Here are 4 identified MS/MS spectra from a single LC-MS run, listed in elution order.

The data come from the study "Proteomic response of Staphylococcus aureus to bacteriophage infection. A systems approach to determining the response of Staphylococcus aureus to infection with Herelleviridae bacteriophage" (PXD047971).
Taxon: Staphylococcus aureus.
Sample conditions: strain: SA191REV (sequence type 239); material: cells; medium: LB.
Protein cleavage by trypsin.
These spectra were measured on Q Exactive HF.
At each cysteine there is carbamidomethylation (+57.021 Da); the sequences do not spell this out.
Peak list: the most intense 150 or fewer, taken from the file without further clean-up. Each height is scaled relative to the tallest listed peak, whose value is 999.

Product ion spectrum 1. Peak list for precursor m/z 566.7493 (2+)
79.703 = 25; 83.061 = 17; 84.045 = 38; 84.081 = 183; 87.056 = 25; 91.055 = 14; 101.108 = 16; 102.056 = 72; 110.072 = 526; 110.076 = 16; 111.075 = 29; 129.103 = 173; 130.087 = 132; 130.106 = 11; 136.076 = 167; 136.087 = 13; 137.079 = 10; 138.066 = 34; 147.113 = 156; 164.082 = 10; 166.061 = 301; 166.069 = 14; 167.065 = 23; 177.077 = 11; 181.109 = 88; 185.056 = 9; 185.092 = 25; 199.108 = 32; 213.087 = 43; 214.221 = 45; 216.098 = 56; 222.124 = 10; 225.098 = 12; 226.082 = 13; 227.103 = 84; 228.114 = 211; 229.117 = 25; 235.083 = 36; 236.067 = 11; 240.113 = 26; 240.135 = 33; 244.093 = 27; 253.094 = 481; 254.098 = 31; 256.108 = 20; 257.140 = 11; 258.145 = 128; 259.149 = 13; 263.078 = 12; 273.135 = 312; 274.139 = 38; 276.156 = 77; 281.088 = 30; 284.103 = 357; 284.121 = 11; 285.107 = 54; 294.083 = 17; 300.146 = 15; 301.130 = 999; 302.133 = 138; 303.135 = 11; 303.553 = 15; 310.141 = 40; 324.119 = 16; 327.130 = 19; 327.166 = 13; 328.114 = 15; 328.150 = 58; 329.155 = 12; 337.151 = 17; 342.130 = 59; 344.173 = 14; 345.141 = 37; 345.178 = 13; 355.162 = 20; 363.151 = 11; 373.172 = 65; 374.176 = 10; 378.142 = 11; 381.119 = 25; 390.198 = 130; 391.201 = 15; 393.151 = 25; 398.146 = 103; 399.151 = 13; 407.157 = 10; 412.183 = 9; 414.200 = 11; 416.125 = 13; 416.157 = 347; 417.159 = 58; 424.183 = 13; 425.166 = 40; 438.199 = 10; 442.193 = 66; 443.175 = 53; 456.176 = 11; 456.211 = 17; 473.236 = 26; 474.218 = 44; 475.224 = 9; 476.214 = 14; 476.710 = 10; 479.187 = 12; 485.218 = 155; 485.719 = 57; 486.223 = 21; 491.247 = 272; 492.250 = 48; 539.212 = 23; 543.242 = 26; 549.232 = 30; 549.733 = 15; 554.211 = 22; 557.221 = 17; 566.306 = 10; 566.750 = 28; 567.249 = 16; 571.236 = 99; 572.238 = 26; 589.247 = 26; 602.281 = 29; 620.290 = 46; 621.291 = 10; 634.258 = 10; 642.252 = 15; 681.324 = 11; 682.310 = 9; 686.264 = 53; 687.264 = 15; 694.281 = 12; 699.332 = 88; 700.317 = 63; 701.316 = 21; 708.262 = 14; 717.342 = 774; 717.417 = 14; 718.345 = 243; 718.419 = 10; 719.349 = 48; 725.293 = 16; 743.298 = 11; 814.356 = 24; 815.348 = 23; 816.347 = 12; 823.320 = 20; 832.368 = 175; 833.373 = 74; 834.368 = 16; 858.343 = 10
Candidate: YHDPETNEK
Estimated confidence: very high, 99%
Theoretical neutral mass: 1131.4833 Da
Bonds covered: 8 of 8
Protein: Glycine--tRNA ligase (glyQS, P67034)
Residues: 315-323
Annotation: 301.130 b2, 717.342 y6, 110.072 H immonium, 253.094 internal-HD, 416.157 b3, 273.135 a2, 491.247 y4, 718.345 y6 isotope, 84.081 K-NH3 immonium, 832.368 y7, 129.103 y1-H2O, 136.076 Y immonium, 147.113 y1, 485.218 y8^2+, 302.133 b2 isotope, 130.087 y1-NH3, 390.198 y3, 258.145 y2-H2O, 398.146 b3-H2O, 571.236 internal-PETNE, 699.332 y6-H2O, 227.103 internal-PE, 276.156 y2, 833.373 y7 isotope, 102.056 E immonium, 442.193 internal-PETN, 373.172 y3-NH3, 700.317 y6-NH3, 342.130 internal-DPE, 328.150 internal-PET, 417.159 b3 isotope, 485.719 y8^2+ isotope, 216.098 internal-TN, 443.175 internal-DPET, 492.250 y4 isotope, 719.349 y6 2nd isotope, 620.290 y5, 474.218 y4-NH3, 213.087 internal-DP, 310.141 internal-PET-H2O, 274.139 a2 isotope, 84.045 E-H2O immonium, 345.141 internal-ETN, 199.108 internal-PE-CO, 254.098 internal-HD isotope, 602.281 y5-H2O, 111.075 H immonium isotope, 566.750 prec^2+, 244.093 internal-NE, 473.236 y4-H2O, 572.238 internal-PETNE isotope, 185.092 internal-DP-CO, 87.056 N immonium, 814.356 y7-H2O, 815.348 y7-NH3, 701.316 y6-NH3 isotope, 486.223 y8^2+ 2nd isotope, 327.130 internal-ETN-H2O, 101.108 K immonium, 725.293 b6-H2O, 324.119 internal-DPE-H2O, 567.249 prec^2+ isotope, 391.201 y3 isotope, 642.252 b5, 476.214 y8-H2O^2+, 259.149 y2-H2O isotope, 226.082 internal-NE-H2O, 399.151 b3-H2O isotope, 816.347 y7-NH3 isotope, 329.155 internal-PET isotope, 479.187 internal-HDPE, 225.098 internal-HD-CO, 130.106 y1-H2O isotope, 303.135 b2 2nd isotope, 743.298 b6, 363.151 b6-H2O^2+, 137.079 Y immonium isotope, 621.291 y5 isotope, 374.176 y3-NH3 isotope, 475.224 y4-NH3 isotope

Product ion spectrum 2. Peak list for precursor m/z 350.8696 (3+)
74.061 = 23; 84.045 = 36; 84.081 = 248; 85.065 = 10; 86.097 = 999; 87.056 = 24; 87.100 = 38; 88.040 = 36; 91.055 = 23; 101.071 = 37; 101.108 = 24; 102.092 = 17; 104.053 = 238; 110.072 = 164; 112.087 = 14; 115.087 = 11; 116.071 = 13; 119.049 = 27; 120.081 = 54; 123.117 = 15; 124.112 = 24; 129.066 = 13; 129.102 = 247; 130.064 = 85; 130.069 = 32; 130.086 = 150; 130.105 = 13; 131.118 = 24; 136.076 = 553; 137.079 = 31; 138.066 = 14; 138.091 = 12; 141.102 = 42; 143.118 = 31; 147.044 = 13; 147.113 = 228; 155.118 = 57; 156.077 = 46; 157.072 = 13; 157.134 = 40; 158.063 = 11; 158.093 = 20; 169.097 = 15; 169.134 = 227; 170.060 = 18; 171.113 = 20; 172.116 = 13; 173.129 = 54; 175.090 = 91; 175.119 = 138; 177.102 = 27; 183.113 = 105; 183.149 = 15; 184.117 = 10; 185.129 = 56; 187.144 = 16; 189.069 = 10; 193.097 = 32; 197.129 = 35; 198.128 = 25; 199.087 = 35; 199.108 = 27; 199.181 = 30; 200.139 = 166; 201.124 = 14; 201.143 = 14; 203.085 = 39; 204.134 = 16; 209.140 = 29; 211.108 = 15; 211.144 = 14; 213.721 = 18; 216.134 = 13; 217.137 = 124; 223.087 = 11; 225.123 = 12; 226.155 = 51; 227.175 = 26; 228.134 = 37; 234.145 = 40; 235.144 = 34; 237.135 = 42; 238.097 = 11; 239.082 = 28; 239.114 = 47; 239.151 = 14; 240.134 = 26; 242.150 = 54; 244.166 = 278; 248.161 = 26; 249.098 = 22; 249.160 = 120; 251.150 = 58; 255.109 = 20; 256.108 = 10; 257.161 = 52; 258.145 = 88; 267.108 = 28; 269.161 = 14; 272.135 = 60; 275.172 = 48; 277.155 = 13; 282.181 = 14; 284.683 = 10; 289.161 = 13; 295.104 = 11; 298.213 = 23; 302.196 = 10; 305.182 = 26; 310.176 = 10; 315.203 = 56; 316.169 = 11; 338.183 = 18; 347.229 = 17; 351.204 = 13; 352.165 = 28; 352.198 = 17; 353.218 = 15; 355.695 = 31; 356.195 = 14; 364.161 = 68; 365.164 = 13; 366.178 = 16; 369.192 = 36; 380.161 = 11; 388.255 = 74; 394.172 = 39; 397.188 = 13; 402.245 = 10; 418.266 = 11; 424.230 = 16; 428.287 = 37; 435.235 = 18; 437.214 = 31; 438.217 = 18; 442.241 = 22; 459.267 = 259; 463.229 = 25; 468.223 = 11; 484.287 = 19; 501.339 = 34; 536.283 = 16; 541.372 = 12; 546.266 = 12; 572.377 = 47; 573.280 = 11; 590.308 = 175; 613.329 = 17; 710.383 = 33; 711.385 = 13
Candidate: INLPEHVTK
Estimated confidence: very high, 99%
Theoretical neutral mass: 1049.5869 Da
Bonds covered: 7 of 8
Annotation: 86.097 L/I immonium, 84.081 K-NH3 immonium, 129.102 y1-H2O, 147.113 y1, 200.139 a2, 110.072 H immonium, 130.086 y1-NH3, 364.161 internal-PEH, 87.100 L/I immonium isotope, 228.134 b2, 84.045 E-H2O immonium, 710.383 y6, 355.695 y6^2+, 248.161 y2, 463.229 internal-PEHV, 87.056 N immonium, 101.108 K immonium, 74.061 y1^2+, 484.287 y4, 338.183 internal-HVT, 613.329 y5, 347.229 y3, 366.178 internal-EHV, 211.108 b2-NH3, 201.143 a2 isotope, 356.195 y6^2+ isotope, 711.385 y6 isotope, 365.164 internal-PEH isotope, 116.071 y2-NH3^2+

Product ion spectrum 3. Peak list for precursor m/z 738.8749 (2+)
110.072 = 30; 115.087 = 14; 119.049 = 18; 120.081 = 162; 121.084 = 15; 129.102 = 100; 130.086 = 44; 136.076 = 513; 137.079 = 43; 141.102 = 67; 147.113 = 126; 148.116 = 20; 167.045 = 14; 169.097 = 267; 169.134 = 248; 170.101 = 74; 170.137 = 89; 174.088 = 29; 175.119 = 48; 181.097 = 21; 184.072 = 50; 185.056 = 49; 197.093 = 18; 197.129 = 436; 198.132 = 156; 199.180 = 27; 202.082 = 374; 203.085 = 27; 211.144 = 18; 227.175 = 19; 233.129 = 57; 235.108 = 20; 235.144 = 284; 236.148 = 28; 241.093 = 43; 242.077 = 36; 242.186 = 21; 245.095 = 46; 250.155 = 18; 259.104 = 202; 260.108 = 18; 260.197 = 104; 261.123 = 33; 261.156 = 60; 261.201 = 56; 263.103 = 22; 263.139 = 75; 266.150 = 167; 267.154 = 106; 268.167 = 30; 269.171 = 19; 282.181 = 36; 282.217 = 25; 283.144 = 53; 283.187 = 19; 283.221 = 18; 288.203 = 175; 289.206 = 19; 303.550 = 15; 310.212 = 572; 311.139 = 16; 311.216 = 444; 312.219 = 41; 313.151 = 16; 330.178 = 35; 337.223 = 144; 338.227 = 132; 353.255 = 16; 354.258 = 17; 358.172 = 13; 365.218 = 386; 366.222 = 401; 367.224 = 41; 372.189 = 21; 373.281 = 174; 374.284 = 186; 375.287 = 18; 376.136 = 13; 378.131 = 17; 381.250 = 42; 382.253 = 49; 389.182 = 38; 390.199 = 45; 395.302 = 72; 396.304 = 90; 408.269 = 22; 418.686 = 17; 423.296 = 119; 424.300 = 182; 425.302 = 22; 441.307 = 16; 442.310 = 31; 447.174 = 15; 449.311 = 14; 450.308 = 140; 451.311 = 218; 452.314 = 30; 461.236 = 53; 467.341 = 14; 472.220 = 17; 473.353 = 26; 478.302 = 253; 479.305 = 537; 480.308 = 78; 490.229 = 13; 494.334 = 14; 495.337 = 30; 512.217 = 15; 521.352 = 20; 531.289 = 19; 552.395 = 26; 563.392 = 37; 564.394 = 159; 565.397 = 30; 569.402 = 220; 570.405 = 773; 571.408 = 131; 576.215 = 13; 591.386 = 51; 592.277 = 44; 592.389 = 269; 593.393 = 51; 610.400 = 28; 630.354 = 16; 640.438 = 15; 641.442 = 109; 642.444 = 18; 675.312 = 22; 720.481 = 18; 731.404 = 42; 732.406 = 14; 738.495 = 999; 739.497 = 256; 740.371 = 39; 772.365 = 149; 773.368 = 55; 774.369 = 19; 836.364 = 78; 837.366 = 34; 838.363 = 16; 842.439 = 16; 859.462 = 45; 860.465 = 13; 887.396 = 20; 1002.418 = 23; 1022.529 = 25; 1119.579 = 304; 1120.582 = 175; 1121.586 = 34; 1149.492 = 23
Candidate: NSGVPYQTVQDLR
Estimated confidence: very high, 99%
Theoretical neutral mass: 1475.7369 Da
Bonds covered: 10 of 12
Annotation: 136.076 Y immonium, 202.082 b2, 1119.579 y9, 259.104 b3, 288.203 y2, 1120.582 y9 isotope, 184.072 b2-H2O, 185.056 b2-NH3, 175.119 y1, 859.462 y7, 241.093 b3-H2O, 137.079 Y immonium isotope, 731.404 y6, 242.077 b3-NH3, 330.178 a4, 1121.586 y9 2nd isotope, 174.088 a2, 203.085 b2 isotope, 1022.529 y8, 531.289 y4, 289.206 y2 isotope, 260.108 b3 isotope, 630.354 y5, 842.439 y7-NH3, 732.406 y6 isotope, 860.465 y7 isotope, 358.172 b4

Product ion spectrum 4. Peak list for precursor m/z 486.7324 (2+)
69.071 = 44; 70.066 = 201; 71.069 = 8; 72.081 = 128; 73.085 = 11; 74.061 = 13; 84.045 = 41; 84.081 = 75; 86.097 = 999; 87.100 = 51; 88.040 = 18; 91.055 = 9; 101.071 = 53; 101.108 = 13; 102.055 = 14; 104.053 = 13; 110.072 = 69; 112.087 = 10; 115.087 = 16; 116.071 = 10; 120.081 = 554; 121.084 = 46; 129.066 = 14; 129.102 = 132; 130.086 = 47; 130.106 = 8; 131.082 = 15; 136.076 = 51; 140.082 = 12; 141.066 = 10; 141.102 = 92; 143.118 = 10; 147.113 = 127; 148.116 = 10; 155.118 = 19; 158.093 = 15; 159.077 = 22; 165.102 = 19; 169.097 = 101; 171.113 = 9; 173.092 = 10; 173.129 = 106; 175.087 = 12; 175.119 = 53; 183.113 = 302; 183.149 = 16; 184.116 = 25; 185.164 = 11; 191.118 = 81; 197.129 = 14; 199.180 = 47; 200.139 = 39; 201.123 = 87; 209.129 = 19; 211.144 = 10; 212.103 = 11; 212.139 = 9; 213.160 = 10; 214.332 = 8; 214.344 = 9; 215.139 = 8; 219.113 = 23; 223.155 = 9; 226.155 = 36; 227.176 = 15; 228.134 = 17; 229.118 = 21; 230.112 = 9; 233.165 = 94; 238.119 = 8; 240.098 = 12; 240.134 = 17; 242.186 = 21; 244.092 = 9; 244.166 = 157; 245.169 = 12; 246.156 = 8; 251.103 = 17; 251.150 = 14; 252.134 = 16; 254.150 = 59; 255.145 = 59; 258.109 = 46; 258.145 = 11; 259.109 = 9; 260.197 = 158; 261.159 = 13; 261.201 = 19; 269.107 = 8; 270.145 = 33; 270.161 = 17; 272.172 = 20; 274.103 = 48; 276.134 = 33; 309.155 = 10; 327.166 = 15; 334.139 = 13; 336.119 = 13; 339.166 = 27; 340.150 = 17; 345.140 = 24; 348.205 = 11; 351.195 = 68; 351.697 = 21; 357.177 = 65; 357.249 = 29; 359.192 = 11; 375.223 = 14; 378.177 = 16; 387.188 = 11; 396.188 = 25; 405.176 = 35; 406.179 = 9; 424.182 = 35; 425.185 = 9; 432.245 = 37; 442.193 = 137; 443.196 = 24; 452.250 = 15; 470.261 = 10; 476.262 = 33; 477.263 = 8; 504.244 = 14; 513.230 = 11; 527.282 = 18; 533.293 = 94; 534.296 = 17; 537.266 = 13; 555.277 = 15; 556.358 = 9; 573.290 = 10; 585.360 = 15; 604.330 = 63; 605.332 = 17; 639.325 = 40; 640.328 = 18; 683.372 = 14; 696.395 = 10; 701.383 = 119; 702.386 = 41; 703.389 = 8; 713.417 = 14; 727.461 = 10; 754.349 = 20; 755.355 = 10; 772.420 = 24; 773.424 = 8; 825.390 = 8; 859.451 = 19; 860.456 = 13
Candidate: FADYGFPR
Estimated confidence: very high, 99%
Theoretical neutral mass: 971.4501 Da
Bonds covered: 6 of 7
Protein: DNA polymerase III subunit alpha (dnaE, P63979)
Residues: 683-690
Annotation: 120.081 F immonium, 70.066 P immonium, 191.118 a2, 255.145 y2-NH3, 175.119 y1, 136.076 Y immonium, 121.084 F immonium isotope, 639.325 y5, 476.262 y4, 219.113 b2, 754.349 y6, 272.172 y2, 88.040 D immonium, 640.328 y5 isotope, 158.093 y1-NH3, 334.139 b3, 336.119 internal-DYG, 755.355 y6 isotope, 112.087 R-NH3 immonium, 825.390 y7, 477.263 y4 isotope, 71.069 P immonium isotope